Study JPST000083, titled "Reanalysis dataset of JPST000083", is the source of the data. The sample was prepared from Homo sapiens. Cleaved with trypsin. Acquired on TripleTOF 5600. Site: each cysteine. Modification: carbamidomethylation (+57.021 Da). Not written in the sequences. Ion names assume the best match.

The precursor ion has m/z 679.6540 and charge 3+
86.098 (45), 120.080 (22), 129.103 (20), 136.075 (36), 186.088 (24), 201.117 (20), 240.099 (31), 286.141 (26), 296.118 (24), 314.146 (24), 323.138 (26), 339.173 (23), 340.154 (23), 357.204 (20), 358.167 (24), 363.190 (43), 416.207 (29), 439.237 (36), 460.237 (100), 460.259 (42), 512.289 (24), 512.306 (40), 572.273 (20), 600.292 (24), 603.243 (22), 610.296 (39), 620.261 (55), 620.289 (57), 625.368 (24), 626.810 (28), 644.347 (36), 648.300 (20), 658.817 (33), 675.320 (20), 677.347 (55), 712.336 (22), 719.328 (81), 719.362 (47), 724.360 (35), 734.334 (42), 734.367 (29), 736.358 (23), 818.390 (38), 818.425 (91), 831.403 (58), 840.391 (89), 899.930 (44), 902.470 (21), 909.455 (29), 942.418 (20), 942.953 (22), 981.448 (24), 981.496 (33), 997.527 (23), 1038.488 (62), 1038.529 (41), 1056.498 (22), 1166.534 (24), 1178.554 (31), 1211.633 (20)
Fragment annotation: 460.237 (y(4)) | 840.391 (y(15)^2+) | 719.328 (y(6)) | 1038.488 (y(9)) | 831.403 (y(15)-H2O^2+) | 620.261 (y(5)) | 86.098 (immonium L/I) | 363.190 (y(3)) | 818.390 (y(7)) | 136.075 (immonium Y) | 439.237 (b(5)-H2O) | 724.360 (b(8)-H2O) | 240.099 (b(3)-NH3) | 186.088 (b(2)) | 358.167 (b(4)) | 981.448 (b(10)-H2O) | 1166.534 (y(10)) | 340.154 (b(4)-H2O) | 1056.498 (b(11)) | 603.243 (y(5)-NH3) | 572.273 (b(6)) | 648.300 (y(11)^2+)
Peptide: ANATVDGLEQGYVVCPSEK (0.99)
PTMs: only the fixed ones
Monoisotopic mass: 2035.9521 Da
Matched intensity: 43%
Backbone bonds with an ion: 12 of 18
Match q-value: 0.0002
Protein: ATP-dependent RNA helicase DDX18 (DDX18, Q9NVP1)
Residues whose order the peaks leave open: A1-N2, A3-T4, V5-D6, G7-L8, S17-K19